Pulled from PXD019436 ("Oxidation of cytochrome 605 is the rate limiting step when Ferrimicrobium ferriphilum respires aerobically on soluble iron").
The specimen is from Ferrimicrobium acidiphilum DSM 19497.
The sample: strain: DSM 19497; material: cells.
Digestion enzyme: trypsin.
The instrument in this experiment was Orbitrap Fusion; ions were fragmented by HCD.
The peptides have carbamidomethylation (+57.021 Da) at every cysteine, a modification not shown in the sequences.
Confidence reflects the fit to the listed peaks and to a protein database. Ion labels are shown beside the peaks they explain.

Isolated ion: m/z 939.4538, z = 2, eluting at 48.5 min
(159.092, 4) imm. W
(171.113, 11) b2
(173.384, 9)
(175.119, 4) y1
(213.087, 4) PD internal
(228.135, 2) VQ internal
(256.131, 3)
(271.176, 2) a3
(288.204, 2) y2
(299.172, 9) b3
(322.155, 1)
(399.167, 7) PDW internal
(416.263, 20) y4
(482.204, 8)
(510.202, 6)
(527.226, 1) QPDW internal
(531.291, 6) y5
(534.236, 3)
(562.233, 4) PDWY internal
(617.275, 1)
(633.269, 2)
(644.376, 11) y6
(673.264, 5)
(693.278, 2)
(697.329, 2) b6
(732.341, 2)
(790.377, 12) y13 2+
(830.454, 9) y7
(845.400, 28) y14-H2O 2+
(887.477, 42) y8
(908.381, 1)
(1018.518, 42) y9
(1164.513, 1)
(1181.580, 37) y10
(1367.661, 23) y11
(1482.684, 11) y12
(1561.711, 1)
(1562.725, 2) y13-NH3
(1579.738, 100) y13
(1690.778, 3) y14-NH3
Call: AVQPDWYMGWLDGALR (99%)
Chemical formula: C87H124N22O23S; Calculated mass: 1876.8930 Da; Bond coverage: 13 of 15; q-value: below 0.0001; Cleavage: one end was not made by the enzyme; Order taken from the database: A1-V2, G13-A14